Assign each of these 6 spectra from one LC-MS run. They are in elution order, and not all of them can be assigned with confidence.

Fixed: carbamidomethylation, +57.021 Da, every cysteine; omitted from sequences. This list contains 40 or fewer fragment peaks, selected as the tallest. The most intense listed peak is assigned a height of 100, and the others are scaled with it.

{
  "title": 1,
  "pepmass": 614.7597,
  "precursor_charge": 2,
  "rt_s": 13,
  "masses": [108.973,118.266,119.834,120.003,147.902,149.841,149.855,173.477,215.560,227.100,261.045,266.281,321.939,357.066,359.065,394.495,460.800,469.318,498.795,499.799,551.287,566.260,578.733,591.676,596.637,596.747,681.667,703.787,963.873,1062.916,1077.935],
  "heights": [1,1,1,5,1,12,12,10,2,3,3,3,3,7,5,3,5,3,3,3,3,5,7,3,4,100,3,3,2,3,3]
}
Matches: no confident match

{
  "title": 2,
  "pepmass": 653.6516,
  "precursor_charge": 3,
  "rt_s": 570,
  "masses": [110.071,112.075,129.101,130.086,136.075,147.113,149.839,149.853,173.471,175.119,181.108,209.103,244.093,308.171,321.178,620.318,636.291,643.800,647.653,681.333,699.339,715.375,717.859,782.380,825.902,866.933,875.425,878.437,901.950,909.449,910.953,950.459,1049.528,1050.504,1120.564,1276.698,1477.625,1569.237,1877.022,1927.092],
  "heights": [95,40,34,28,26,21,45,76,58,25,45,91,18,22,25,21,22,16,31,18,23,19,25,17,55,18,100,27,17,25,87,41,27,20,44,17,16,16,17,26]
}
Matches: unassigned

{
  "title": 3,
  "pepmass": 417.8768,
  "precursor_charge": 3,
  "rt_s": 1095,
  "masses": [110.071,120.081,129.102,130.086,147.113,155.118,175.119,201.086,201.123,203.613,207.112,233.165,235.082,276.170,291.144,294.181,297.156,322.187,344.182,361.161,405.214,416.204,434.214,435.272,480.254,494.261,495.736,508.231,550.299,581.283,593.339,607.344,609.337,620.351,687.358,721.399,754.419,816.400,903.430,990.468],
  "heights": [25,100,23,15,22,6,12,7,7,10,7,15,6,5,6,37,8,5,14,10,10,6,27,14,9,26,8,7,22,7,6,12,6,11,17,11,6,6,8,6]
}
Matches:
1. M[+15.9949]VNHFIAEFK 95%
Identified fragments: Imm-F = 120.08 | y2 = 294.18 | b4-CH4SO = 434.21 | y4 = 494.26 | Imm-H = 110.07 | y1-H2O = 129.10 | y1 = 147.11 | y1-NH3 = 130.09 | y5 = 607.34 | y3-H2O = 405.21 | b3-CH4SO = 297.16 | b5-CH4SO = 581.28 | int. AE = 201.09 | y6 = 754.42 | y2-H2O = 276.17

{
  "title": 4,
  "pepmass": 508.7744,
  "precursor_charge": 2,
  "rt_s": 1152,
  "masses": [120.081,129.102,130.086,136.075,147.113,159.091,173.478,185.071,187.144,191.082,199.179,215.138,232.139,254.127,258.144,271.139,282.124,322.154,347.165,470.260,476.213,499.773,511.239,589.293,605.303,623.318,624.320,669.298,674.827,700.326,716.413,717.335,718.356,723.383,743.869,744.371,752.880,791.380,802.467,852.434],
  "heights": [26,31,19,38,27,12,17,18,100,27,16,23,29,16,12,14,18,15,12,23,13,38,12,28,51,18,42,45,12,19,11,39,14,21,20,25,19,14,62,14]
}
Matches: unknown

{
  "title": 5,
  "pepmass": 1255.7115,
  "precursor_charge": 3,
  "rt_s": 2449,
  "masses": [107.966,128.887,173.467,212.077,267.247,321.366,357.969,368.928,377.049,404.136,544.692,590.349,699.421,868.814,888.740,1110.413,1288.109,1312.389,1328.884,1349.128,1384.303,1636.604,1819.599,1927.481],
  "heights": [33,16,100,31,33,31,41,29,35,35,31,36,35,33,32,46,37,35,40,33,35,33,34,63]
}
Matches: unidentified

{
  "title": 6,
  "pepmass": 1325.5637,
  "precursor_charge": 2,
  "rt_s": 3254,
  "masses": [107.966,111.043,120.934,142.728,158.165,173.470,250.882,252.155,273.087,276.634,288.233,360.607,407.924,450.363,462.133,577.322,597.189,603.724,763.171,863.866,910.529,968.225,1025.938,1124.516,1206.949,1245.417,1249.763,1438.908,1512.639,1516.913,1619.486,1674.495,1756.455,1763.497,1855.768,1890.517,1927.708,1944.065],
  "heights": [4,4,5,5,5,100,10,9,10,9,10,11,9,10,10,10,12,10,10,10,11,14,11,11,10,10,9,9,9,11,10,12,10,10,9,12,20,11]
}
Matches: unassigned

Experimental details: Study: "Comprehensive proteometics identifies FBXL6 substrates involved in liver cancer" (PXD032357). The analysed material came from Mus musculus. The proteins underwent trypsin digestion. Spectra were acquired by HCD fragmentation; the instrument was Orbitrap Fusion.